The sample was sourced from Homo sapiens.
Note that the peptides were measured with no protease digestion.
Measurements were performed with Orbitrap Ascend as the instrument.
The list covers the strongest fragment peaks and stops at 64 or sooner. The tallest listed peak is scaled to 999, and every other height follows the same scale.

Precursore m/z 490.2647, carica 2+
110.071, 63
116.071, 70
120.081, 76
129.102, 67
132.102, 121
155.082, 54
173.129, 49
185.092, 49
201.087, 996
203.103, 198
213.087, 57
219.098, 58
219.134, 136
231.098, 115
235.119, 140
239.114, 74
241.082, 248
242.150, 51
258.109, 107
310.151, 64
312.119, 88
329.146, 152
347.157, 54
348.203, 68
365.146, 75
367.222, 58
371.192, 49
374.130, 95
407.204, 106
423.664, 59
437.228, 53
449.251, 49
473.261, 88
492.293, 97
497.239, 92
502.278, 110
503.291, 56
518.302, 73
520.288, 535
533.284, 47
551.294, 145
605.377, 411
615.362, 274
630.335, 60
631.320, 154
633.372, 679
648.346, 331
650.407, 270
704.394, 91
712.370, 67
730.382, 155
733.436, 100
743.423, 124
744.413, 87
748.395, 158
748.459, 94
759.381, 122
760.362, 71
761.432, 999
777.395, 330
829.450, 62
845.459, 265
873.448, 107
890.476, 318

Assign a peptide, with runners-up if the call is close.
  LPHTAIQEA | confident, 99%

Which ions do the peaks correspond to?
H immonium 110.071
y2-H2O 201.087
y2 219.098
internal PH 235.119
internal HT 239.114
internal IQ 242.150
internal QE 258.109
internal HTA 310.151
y3-H2O 329.146
y3 347.157
b3 348.203
internal IQE 371.192
internal PHTA 407.204
b8-NH3 2+ 437.228
b4 449.251
a5 492.293
b5-H2O 502.278
b5 520.288
a6 605.377
b6-H2O 615.362
b6 633.372
internal PHTAIQ 648.346
a7 733.436
b7-H2O 743.423
b7 761.432
b8-NH3 873.448
b8 890.476